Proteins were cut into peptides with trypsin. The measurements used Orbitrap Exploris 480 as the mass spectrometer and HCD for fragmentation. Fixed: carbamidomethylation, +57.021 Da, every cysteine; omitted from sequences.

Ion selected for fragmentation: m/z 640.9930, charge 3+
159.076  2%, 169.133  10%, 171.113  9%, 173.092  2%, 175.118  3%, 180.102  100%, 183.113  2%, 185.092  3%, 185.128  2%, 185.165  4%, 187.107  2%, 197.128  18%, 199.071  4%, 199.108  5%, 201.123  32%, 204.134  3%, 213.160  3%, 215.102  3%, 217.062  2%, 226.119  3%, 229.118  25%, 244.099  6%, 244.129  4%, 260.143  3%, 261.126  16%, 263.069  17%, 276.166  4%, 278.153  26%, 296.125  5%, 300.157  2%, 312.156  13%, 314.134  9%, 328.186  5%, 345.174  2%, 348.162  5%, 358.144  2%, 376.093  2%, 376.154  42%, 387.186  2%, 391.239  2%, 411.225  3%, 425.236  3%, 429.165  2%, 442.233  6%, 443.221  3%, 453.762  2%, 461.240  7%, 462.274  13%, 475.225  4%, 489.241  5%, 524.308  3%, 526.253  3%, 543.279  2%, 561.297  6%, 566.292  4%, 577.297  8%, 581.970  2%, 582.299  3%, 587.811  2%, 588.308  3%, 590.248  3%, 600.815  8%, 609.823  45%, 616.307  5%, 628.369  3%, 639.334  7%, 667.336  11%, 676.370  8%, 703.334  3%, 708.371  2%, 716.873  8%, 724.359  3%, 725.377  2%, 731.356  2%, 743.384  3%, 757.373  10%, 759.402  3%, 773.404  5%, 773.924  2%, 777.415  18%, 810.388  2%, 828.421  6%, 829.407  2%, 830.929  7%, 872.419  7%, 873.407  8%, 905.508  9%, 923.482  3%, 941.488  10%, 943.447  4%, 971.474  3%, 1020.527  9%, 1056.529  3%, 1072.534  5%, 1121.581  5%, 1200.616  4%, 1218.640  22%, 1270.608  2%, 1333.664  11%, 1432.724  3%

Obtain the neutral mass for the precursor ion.
Evaluating 3 × (m/z − 1.00728) gives 1919.957 Da.

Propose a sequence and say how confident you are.
  LM[+15.9949]DIVDPTDKTVDALMK - 99%

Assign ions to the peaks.
171.113 [internal PT-CO] | 183.113 [internal TV-H2O] | 185.128 [internal AL] | 185.165 [internal IV-CO] | 187.107 [internal VD-CO] | 197.128 [b2-CH4SO] | 199.108 [internal PT] | 201.123 [internal TV] | 213.160 [internal IV] | 215.102 [internal VD] | 229.118 [internal DI] | 244.129 [internal DK] | 260.143 [y2-H2O] | 261.126 [b2] | 263.069 [internal M[+15.9949]D] | 278.153 [y2] | 296.125 [internal DPT-H2O] | 300.157 [internal DAL] | 312.156 [b3-CH4SO] | 314.134 [internal DPT] | 328.186 [internal DIV] | 345.174 [internal TDK] | 348.162 [a3] | 358.144 [b3-H2O] | 376.154 [b3] | 387.186 [internal TVDA] | 391.239 [y3] | 425.236 [b4-CH4SO] | 442.233 [internal PTDK] | 461.240 [a4] | 462.274 [y4] | 475.225 [internal M[+15.9949]DIV] | 489.241 [b4] | 524.308 [b5-CH4SO] | 543.279 [internal PTDKT] | 561.297 [y10^2] | 577.297 [y5] | 588.308 [b5] | 600.815 [y11-H2O^2] | 609.823 [y11^2] | 639.334 [b6-CH4SO] | 667.336 [y12^2] | 676.370 [y6] | 703.334 [b6] | 708.371 [y13-NH3^2] | 716.873 [y13^2] | 759.402 [y7-H2O] | 773.404 [y14^2] | 777.415 [y7] | 830.929 [y15^2] | 905.508 [y8] | 1020.527 [y9] | 1121.581 [y10] | 1200.616 [y11-H2O] | 1218.640 [y11] | 1333.664 [y12] | 1432.724 [y13]

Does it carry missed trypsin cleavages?
Yes, 1: after K10.

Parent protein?
Small ribosomal subunit protein uS10 (rpsJ, Q1LI31), residues 73 to 89.